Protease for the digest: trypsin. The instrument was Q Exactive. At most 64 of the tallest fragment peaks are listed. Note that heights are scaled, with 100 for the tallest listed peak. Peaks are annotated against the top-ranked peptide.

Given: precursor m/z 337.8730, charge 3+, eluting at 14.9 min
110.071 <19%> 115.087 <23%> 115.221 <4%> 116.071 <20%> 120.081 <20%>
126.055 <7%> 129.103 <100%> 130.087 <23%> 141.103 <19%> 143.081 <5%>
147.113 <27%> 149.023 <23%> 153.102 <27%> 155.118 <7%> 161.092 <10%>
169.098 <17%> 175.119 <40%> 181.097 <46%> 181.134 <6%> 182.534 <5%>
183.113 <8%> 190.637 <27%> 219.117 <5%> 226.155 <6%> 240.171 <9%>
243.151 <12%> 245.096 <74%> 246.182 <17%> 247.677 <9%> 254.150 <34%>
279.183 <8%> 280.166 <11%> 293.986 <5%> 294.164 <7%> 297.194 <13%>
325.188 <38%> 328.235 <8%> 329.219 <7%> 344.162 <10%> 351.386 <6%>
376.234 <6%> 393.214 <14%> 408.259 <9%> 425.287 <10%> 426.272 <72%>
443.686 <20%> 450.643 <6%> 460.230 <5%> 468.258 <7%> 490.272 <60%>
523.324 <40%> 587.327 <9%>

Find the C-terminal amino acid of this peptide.
Lysine (K).

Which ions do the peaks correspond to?
b2^2 at 129.103, y1-NH3 at 130.087, y1 at 147.113, b2-NH3 at 240.171, y2 at 246.182, y5^2 at 294.164, int. KPA at 297.194, y3-CH4SO at 329.219, int. PM[+15.9949]V at 344.162, y3 at 393.214, b4-NH3 at 408.259, b4 at 425.287, y4-CH4SO at 426.272, y4 at 490.272, y5-CH4SO at 523.324, y5 at 587.327

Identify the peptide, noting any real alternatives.
KKPAPPM[+15.9949]VK - almost certain

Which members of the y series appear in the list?
y1, y2, y3, y4 and y5.

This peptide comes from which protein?
Cyclohex-1-ene-1-carbonyl-CoA dehydrogenase (FUT82_13575, A0A0B7GZ80, Treponema phagedenis), residues 566 to 574.

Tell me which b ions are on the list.
b2 and b4.